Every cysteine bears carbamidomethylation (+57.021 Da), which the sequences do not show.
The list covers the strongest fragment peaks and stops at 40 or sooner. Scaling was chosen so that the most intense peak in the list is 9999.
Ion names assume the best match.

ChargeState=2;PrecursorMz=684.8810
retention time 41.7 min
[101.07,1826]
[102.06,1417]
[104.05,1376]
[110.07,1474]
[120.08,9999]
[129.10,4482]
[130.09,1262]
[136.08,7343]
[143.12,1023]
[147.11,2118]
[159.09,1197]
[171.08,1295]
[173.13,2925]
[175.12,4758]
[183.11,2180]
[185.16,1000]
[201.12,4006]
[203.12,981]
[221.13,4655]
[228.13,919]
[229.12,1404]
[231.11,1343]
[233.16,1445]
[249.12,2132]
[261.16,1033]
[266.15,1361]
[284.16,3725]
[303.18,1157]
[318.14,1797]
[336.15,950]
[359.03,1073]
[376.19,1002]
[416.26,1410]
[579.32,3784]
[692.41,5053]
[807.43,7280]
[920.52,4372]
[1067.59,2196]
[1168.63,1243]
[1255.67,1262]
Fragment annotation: 101.07 is Q immonium, 120.08 is F immonium, 136.08 is Y immonium, 173.13 is a2, 175.12 is y1, 183.11 is b2-H2O, 201.12 is b2, 221.13 is internal-TF-CO, 229.12 is internal-LD, 231.11 is internal-TF-H2O, 233.16 is internal-FL-CO, 249.12 is internal-TF, 261.16 is internal-FL, 284.16 is b3-H2O, 303.18 is y2, 318.14 is internal-STF-H2O, 336.15 is internal-STF, 376.19 is internal-FLD, 416.26 is y3, 579.32 is y4, 692.41 is y5, 807.43 is y6, 920.52 is y7, 1067.59 is y8, 1168.63 is y9, 1255.67 is y10
Assignment: ISTFLDIYIQR - secure, 99%
Mods: none; Elemental formula: C64H101N15O18; Calculated monoisotopic mass: 1367.7449 Da; Intensity explained: 79%; Order taken from the database: none

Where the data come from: The proteins were cleaved with trypsin. The instrument in this experiment was Q Exactive; ions were fragmented by HCD.